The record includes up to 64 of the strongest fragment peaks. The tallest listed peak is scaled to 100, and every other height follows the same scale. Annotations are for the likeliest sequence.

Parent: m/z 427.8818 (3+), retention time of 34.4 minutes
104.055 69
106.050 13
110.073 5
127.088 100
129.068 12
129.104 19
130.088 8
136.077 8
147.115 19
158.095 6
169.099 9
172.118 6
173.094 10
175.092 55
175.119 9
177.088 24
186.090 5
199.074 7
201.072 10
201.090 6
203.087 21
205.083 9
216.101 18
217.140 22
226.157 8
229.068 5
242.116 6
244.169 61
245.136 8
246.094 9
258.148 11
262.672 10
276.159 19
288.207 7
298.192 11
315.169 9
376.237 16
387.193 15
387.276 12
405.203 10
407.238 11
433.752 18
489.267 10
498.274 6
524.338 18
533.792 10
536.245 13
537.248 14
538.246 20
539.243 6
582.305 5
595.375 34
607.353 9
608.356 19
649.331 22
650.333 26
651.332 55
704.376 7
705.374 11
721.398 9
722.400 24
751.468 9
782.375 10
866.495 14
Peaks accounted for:
* 104.06 = immonium M
* 217.14 = a2
* 147.12 = y1
* 129.10 = y1-H2O
* 276.16 = y4²⁺
* 130.09 = y1-NH3
* 245.14 = b2
Best candidate: MLGQDDAFEKK (prob. 90%)
Modified residues: none
Molecular formula: C55H88N14O19S
Precursor error: +12.8 ppm
Explained intensity: 15%
Bonds covered: 3 of 10
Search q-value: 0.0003
Precursor neutral mass: 1280.624 Da

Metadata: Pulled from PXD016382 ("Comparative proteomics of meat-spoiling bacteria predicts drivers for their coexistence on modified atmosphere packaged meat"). Conditions of this sample: material: bacterial cells; medium: meat simulation medium; time: exponential growth phase. The proteins underwent trypsin digestion. Spectra were recorded on Q Exactive HF-X using HCD fragmentation.